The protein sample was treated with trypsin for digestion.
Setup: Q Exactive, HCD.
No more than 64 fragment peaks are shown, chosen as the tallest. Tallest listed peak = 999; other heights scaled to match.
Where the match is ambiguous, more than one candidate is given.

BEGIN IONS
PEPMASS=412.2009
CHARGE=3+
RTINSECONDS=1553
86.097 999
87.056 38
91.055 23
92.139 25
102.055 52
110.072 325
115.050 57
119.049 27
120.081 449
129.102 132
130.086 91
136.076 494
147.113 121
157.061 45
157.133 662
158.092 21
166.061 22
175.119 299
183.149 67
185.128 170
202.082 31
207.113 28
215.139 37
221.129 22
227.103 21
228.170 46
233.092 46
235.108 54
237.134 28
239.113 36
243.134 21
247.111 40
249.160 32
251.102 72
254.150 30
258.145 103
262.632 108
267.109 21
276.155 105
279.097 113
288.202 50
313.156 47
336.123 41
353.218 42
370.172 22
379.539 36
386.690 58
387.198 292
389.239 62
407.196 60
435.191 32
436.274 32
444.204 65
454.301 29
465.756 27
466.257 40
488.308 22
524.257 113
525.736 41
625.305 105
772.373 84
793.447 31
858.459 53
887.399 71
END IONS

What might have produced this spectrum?
1. ALYDFTHPDR - very high, 99%

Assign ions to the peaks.
175.119 is y1, 387.198 is y3, 524.257 is y4, 262.632 is y4(2+), 625.305 is y5, 313.156 is y5(2+), 772.373 is y6, 386.690 is y6(2+), 887.399 is y7, 444.204 is y7(2+), 525.736 is y8(2+), 185.128 is b2, 158.092 is y1-NH3, 370.172 is y3-NH3, 157.133 is a2, 239.113 is internal TH, 251.102 is internal YD-CO, 279.097 is internal YD, 86.097 is L/I immonium, 110.072 is H immonium, 120.081 is F immonium, 136.076 is Y immonium

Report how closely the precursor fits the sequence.
Expected m/z 412.1999; deviation +2.5 ppm.